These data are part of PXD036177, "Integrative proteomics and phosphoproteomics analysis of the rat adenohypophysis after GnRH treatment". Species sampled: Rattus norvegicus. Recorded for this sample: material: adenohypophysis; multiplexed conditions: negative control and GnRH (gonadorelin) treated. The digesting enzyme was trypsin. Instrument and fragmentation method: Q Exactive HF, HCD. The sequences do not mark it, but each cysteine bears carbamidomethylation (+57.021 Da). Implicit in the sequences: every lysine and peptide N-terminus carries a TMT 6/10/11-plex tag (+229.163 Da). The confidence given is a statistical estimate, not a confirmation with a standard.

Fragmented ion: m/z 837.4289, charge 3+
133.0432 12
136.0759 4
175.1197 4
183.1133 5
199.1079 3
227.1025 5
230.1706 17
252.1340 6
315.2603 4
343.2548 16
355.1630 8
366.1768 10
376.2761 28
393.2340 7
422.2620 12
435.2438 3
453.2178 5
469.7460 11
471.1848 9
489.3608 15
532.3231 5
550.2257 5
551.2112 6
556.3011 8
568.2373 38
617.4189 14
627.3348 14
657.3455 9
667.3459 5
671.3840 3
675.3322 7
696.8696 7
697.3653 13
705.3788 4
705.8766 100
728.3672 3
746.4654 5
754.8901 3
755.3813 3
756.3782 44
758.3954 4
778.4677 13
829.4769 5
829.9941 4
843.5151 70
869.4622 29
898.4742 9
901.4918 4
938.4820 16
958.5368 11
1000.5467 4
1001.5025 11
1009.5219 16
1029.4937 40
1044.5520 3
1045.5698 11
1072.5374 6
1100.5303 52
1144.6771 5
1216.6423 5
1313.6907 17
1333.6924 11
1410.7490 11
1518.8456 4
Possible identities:
#1 YYAELCAPPGNSDPEQLK 0.99
Calculated monoisotopic mass: 2509.2565 Da
Intensity explained: 77%
Backbone bonds with an ion: 16 of 17
From protein: Phosphoglucomutase 2 (Pgm2, F7FLB2)
Location: 599-616
Organism: Rattus norvegicus
Neutral mass: 2509.265 Da
Interpreted peaks: 376.2761 = y1 +K | 489.3608 = y2 +L | 617.4189 = y3 +Q | 746.4654 = y4 +E | 843.5151 = y5 +P | 422.2620 = y5++ | 958.5368 = y6 +D | 1045.5698 = y7 +S | 1216.6423 = y9 +GN | 1313.6907 = y10 +P | 657.3455 = y10++ | 1410.7490 = y11 +P | 705.8766 = y11++ | 393.2340 = b1 +Y | 556.3011 = b2 +Y | 627.3348 = b3 +A | 756.3782 = b4 +E | 869.4622 = b5 +L | 1029.4937 = b6 +C | 1100.5303 = b7 +A | 696.8696 = y11-H2O++ | 697.3653 = y11-NH3++ | 1001.5025 = a6 | 1072.5374 = a7 | 199.1079 = PE-CO internal | 227.1025 = PE internal | 252.1340 = PPG internal | 355.1630 = PEQ internal | 366.1768 = PPGN internal | 471.1848 = PGNSD internal | 568.2373 = PPGNSD internal | 133.0432 = immonium C(cam) | 136.0759 = immonium Y | 230.1706 = tag ion